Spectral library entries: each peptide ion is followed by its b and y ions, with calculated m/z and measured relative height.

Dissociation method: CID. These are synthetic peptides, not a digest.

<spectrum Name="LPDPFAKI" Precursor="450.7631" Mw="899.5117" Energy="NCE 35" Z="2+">
<peakList>
  <p productMz="211.1441" intensity="6.0" ion="b2"/>
  <p productMz="260.1969" intensity="3.0" ion="y2"/>
  <p productMz="326.1711" intensity="15.0" ion="b3"/>
  <p productMz="331.2340" intensity="1.0" ion="y3"/>
  <p productMz="345.6947" intensity="6.0" ion="y6++"/>
  <p productMz="385.2158" intensity="5.0" ion="b7++"/>
  <p productMz="394.2211" intensity="100.0" ion="y7++"/>
  <p productMz="423.2238" intensity="5.0" ion="b4"/>
  <p productMz="478.3024" intensity="2.0" ion="y4"/>
  <p productMz="570.2922" intensity="2.0" ion="b5"/>
  <p productMz="575.3552" intensity="25.0" ion="y5"/>
  <p productMz="641.3293" intensity="9.0" ion="b6"/>
  <p productMz="690.3821" intensity="18.0" ion="y6"/>
  <p productMz="769.4243" intensity="9.0" ion="b7"/>
  <p productMz="787.4349" intensity="16.0" ion="y7"/>
</peakList>
</spectrum>

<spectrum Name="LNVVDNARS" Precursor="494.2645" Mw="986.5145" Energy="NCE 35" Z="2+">
<peakList>
  <p productMz="228.1343" intensity="69.0" ion="b2"/>
  <p productMz="262.1510" intensity="4.0" ion="y2"/>
  <p productMz="327.2027" intensity="49.0" ion="b3"/>
  <p productMz="333.1881" intensity="6.0" ion="y3"/>
  <p productMz="380.7010" intensity="18.0" ion="y7++"/>
  <p productMz="426.2711" intensity="21.0" ion="b4"/>
  <p productMz="437.7225" intensity="11.0" ion="y8++"/>
  <p productMz="441.7432" intensity="18.0" ion="b8++"/>
  <p productMz="447.2310" intensity="14.0" ion="y4"/>
  <p productMz="541.2980" intensity="8.0" ion="b5"/>
  <p productMz="562.2579" intensity="67.0" ion="y5"/>
  <p productMz="655.3409" intensity="2.0" ion="b6"/>
  <p productMz="661.3264" intensity="100.0" ion="y6"/>
  <p productMz="726.3781" intensity="2.0" ion="b7"/>
  <p productMz="760.3948" intensity="57.0" ion="y7"/>
  <p productMz="874.4377" intensity="3.0" ion="y8"/>
</peakList>
</spectrum>

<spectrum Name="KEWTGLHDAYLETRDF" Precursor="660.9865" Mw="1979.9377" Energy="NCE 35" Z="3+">
<peakList>
  <p productMz="222.6157" intensity="1.0" ion="b3++"/>
  <p productMz="258.1448" intensity="3.0" ion="b2"/>
  <p productMz="281.1132" intensity="2.0" ion="y2"/>
  <p productMz="390.6980" intensity="2.0" ion="y6++"/>
  <p productMz="426.7218" intensity="14.0" ion="b7++"/>
  <p productMz="437.2143" intensity="6.0" ion="y3"/>
  <p productMz="444.2242" intensity="2.0" ion="b3"/>
  <p productMz="484.2352" intensity="50.0" ion="b8++"/>
  <p productMz="519.7538" intensity="38.0" ion="b9++"/>
  <p productMz="538.2620" intensity="42.0" ion="y4"/>
  <p productMz="545.2719" intensity="2.0" ion="b4"/>
  <p productMz="565.2617" intensity="2.0" ion="y9++"/>
  <p productMz="601.2855" intensity="40.0" ion="b10++"/>
  <p productMz="602.2933" intensity="26.0" ion="b5"/>
  <p productMz="633.7911" intensity="11.0" ion="y10++"/>
  <p productMz="667.3046" intensity="38.0" ion="y5"/>
  <p productMz="690.3331" intensity="1.0" ion="y11++"/>
  <p productMz="715.3774" intensity="15.0" ion="b6"/>
  <p productMz="718.8439" intensity="8.0" ion="y12++"/>
  <p productMz="722.3488" intensity="33.0" ion="b12++"/>
  <p productMz="769.3677" intensity="14.0" ion="y13++"/>
  <p productMz="772.8726" intensity="4.0" ion="b13++"/>
  <p productMz="780.3887" intensity="60.0" ion="y6"/>
  <p productMz="850.9232" intensity="13.0" ion="b14++"/>
  <p productMz="852.4363" intensity="8.0" ion="b7"/>
  <p productMz="862.4073" intensity="60.0" ion="y14++"/>
  <p productMz="908.4366" intensity="13.0" ion="b15++"/>
  <p productMz="926.9286" intensity="100.0" ion="y15++"/>
  <p productMz="943.4520" intensity="44.0" ion="y7"/>
  <p productMz="967.4632" intensity="1.0" ion="b8"/>
  <p productMz="1014.4891" intensity="24.0" ion="y8"/>
  <p productMz="1038.5004" intensity="3.0" ion="b9"/>
  <p productMz="1129.5160" intensity="20.0" ion="y9"/>
  <p productMz="1201.5636" intensity="2.0" ion="b10"/>
  <p productMz="1266.5750" intensity="3.0" ion="y10"/>
</peakList>
</spectrum>

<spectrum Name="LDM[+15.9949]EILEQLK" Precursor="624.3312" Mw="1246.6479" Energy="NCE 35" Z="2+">
<peakList>
  <p productMz="229.1183" intensity="5.0" ion="b2"/>
  <p productMz="260.1969" intensity="12.0" ion="y2"/>
  <p productMz="372.2367" intensity="7.0" ion="y6++"/>
  <p productMz="376.1537" intensity="15.0" ion="b3"/>
  <p productMz="388.2554" intensity="27.0" ion="y3"/>
  <p productMz="505.1963" intensity="42.0" ion="b4"/>
  <p productMz="510.2757" intensity="100.0" ion="y8++"/>
  <p productMz="517.2980" intensity="97.0" ion="y4"/>
  <p productMz="567.7892" intensity="34.0" ion="y9++"/>
  <p productMz="618.2803" intensity="17.0" ion="b5"/>
  <p productMz="630.3821" intensity="90.0" ion="y5"/>
  <p productMz="731.3644" intensity="47.0" ion="b6"/>
  <p productMz="743.4662" intensity="58.0" ion="y6"/>
  <p productMz="860.4070" intensity="21.0" ion="b7"/>
  <p productMz="872.5088" intensity="54.0" ion="y7"/>
  <p productMz="988.4656" intensity="21.0" ion="b8"/>
  <p productMz="1019.5442" intensity="28.0" ion="y8"/>
  <p productMz="1101.5497" intensity="33.0" ion="b9"/>
  <p productMz="1134.5710" intensity="11.0" ion="y9"/>
</peakList>
</spectrum>